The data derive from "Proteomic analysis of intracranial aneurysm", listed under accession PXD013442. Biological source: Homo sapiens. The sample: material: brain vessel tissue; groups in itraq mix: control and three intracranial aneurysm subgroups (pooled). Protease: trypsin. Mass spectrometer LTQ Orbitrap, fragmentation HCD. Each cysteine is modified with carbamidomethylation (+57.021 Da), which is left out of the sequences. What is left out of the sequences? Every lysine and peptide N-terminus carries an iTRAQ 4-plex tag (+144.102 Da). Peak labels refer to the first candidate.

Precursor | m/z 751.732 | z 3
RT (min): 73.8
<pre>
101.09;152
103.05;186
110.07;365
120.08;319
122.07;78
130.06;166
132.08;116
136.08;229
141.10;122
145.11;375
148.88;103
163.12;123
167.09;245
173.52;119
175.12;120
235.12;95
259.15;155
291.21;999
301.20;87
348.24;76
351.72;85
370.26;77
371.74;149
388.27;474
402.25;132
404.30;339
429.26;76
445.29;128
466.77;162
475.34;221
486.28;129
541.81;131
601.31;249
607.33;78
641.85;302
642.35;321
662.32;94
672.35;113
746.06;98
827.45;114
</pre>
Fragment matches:
291.21 → y1 +K
404.30 → y2 +L
475.34 → y3 +A
541.81 → y8(2+)
641.85 → y10(2+) +AE
259.15 → b1 +N
486.28 → b3 +VQ
601.31 → b4 +D
672.35 → b5 +A
746.06 → parent-17(3+)
110.07 → imm H
145.11 → cleaved tag
642.35 → y10(2+) iso1
Assignment: NVQDAIADAEQRGEHALK (99%)
Modifications: only the fixed ones
Matched intensity: 49%
Protein: Keratin, type II cytoskeletal 2 epidermal (KRT2, P35908)
Taxon: Homo sapiens
Observed mass: 2252.174 Da
Order not shown by the fragments: V2-Q3, I6-D8, A9-E10, Q11-H15